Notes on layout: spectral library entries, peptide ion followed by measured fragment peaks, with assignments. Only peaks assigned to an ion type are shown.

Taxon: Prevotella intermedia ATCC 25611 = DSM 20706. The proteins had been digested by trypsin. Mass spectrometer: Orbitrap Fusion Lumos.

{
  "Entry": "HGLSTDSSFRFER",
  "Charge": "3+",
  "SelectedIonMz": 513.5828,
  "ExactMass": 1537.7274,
  "mz": [110.071, 112.086, 120.080, 143.117, 158.092, 167.092, 171.112, 175.118, 183.112, 189.086, 195.087, 201.122, 290.161, 304.112, 304.160, 308.172, 377.192, 395.203, 451.230, 456.222, 464.735, 478.241, 496.253, 507.578, 572.772, 590.304, 593.270, 607.780, 611.278, 616.288, 672.830, 682.813, 692.336, 701.341, 737.372, 824.408, 911.443, 1026.459, 1127.506, 1214.546],
  "intensity": [60, 3, 7, 6, 2, 6, 4, 16, 1, 1, 22, 2, 7, 2, 2, 3, 2, 3, 4, 2, 47, 2, 2, 8, 2, 5, 2, 2, 7, 16, 31, 3, 6, 100, 3, 4, 5, 3, 2, 2],
  "ann": ["Imm-H", "Imm-R-NH3", "Imm-F", "internal GL-CO", "y1-NH3", "a2", "internal GL", "y1", "internal LS-H2O", "internal ST", "b2", "internal LS", "b3-H2O", "internal STD", "y2", "b3", "b4-H2O", "b4", "y3", "y7-NH3++", "y7++", "b5-H2O", "b5", "prec-H2O+++", "y9++", "y4-NH3", "b6-H2O", "y10-NH3++", "b6", "y10++", "y11++", "b12++", "y12-H2O++", "y12++", "y5-NH3", "y6-NH3", "y7-NH3", "y8-NH3", "y9-NH3", "y10-NH3"]
}
How sure: very strong, 99%

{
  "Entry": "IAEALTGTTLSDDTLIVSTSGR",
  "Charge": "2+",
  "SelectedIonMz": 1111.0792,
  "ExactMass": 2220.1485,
  "mz": [157.133, 175.119, 185.128, 232.141, 314.170, 420.222, 507.252, 606.321, 719.406, 933.537, 1048.563, 1163.587],
  "intensity": [18, 100, 48, 25, 22, 23, 83, 56, 41, 63, 60, 32],
  "ann": ["a2", "y1", "b2", "y2", "b3", "y4", "y5", "y6", "y7", "y9", "y10", "y11"]
}
How sure: very strong, 99%